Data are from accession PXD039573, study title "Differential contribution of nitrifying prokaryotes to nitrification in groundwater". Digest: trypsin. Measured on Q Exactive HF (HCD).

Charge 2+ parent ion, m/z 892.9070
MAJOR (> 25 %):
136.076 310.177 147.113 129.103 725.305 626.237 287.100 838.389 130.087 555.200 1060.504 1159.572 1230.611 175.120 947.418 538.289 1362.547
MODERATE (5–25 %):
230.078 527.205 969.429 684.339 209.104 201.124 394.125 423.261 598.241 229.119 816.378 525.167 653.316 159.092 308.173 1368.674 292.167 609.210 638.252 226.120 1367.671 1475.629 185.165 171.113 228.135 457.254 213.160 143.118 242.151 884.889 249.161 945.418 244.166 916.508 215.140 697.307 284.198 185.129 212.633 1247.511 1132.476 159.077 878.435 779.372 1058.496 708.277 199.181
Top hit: none found
Observed mass: 1783.799 Da